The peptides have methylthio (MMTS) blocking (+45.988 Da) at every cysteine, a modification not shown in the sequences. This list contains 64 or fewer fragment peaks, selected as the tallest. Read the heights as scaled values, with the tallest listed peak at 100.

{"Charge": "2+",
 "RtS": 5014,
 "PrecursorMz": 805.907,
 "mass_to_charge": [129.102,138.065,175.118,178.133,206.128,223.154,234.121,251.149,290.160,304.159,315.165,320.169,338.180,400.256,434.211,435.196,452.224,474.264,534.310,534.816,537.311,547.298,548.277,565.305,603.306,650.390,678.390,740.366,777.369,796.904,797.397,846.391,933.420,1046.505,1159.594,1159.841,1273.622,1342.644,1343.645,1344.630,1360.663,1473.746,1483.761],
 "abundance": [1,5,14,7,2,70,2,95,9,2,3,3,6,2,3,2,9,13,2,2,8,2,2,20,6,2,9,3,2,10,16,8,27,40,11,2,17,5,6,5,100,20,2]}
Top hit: HLSNILSNEEGIER, probability 0.99
PTMs: none
Monoisotopic mass: 1609.8060 Da
Intensity explained: 92%
Bonds covered: 11 of 13
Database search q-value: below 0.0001
Protein match: ATP-dependent permease PDR12 (PDR12, Q02785)
Protein positions: 50-63
Protein's organism: Saccharomyces cerevisiae
Residues whose order the peaks leave open: N8-E9, G11-I12
Peaks accounted for: 175.12 y1+ | 223.15 a2+ | 251.15 b2+ | 304.16 y2+ | 315.17 int(LSN) | 320.17 b3-H2O+ | 338.18 b3+ | 434.21 b4-H2O+ | 435.20 b4-NH3+ | 452.22 b4+ | 474.26 y4+ | 537.31 a5+ | 547.30 b5-H2O+ | 548.28 b5-NH3+ | 565.31 b5+ | 603.31 y5+ | 650.39 a6+ | 678.39 b6+ | 796.90 parent-H2O++ | 797.40 parent-NH3++ | 846.39 y7+ | 933.42 y8+ | 1046.51 y9+ | 1159.59 y10+ | 1273.62 y11+ | 1342.64 y12-H2O+ | 1343.65 y12-NH3+ | 1360.66 y12+ | 1473.75 y13+

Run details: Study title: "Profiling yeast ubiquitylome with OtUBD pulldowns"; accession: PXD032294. Sample from Saccharomyces cerevisiae. Sample details: material: whole cell lysate, affinity pulldown eluate; medium: YPD; time: mid-exponential phase. Cleaved with trypsin. Analysis was carried out on Q Exactive.